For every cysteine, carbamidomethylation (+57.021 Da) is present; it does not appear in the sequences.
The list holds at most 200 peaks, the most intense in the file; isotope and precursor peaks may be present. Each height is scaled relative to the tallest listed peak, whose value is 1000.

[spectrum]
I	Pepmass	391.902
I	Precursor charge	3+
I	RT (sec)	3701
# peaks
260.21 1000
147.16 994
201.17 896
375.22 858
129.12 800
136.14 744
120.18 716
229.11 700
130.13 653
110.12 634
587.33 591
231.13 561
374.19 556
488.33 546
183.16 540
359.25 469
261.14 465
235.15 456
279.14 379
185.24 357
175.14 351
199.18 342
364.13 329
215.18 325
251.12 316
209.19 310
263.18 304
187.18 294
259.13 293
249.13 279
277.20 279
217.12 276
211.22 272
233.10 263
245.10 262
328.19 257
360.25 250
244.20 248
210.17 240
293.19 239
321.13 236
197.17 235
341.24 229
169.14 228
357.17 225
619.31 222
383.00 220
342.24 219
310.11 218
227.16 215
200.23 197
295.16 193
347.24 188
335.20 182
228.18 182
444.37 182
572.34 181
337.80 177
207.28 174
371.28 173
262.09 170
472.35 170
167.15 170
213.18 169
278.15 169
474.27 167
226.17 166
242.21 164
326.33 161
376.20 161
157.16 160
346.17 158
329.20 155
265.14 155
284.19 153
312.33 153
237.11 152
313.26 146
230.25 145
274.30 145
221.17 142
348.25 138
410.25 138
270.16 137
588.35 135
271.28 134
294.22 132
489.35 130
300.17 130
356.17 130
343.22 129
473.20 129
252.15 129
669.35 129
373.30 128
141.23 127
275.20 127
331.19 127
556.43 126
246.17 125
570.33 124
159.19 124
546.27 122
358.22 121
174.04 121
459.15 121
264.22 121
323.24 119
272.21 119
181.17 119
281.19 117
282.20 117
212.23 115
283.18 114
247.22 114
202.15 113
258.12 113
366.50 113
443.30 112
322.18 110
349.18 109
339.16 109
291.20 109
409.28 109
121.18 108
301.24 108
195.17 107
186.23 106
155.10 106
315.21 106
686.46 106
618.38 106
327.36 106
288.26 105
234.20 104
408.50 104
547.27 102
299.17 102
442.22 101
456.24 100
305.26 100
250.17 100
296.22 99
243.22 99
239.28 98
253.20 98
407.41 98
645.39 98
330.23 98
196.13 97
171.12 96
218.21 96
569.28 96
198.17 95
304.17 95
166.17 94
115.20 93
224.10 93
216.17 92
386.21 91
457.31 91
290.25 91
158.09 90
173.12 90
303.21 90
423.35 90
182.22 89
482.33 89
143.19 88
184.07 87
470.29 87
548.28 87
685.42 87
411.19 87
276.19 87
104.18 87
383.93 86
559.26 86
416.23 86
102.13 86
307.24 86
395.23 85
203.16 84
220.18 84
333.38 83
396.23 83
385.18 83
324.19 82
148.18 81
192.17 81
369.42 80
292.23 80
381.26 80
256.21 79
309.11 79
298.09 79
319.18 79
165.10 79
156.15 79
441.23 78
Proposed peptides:
#1 KVMIDVIDIK | high, 99%
Mods: none; Theoretical neutral mass: 1172.6839 Da; Share of listed intensity explained: 15%; Backbone bonds with an ion: 6 of 9; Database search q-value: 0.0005; Protein match: DNA-directed RNA polymerase (SPN3US_0034, G5DEC7); Residues: 113-122
Fragment annotation:
* 147.16 = y1
* 260.21 = y2
* 375.22 = y3
* 488.33 = y4
* 359.25 = b3
* 472.35 = b4
* 129.12 = y1-H2O
* 587.33 = b5 or y5
* 376.20 = y3 13C
* 489.35 = y4 13C

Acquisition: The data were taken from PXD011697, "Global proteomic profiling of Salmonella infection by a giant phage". The biological source of the sample is Salmonella phage SPN3US. Experimental condition: material: cells; medium: M9CA medium with glucose. Protein cleavage by trypsin. These spectra were measured on Orbitrap Fusion Lumos. MS2 resolution: low (0.5 m/z tolerance).